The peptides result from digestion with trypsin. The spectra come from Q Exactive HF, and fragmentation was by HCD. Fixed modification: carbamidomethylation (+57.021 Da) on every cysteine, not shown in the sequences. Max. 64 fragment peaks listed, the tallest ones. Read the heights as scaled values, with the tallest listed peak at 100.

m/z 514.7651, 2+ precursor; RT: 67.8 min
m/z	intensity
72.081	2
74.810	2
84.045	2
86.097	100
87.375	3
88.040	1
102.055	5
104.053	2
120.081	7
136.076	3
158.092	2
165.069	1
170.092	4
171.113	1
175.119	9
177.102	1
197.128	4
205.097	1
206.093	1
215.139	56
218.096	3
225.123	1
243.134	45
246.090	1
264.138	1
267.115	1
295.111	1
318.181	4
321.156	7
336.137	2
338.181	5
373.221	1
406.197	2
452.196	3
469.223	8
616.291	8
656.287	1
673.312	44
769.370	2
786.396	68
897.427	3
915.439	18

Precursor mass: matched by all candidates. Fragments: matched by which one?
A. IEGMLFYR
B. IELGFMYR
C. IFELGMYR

It is B, IELGFMYR. Tally of matched b and y ions: 5 for A, 8 for B and 4 for C.

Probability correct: 99%
Peaks accounted for: imm(E-18) 84.045, imm(L/I) 86.097, imm(E) 102.055, imm(M) 104.053, imm(F) 120.081, imm(Y) 136.076, y1-17 158.092, int. LG 171.113, y1 175.119, int. GF-28 177.102, int. GF 205.097, a2 215.139, b2-18 225.123, b2 243.134, int. MY-28 267.115, int. MY 295.111, int. LGF 318.181, y2-17 321.156, int. GFM 336.137, y2 338.181, y3-17 452.196, y3 469.223, y4 616.291, y5-17 656.287, y5 673.312, y6-17 769.370, y6 786.396, y7-18 897.427, y7 915.439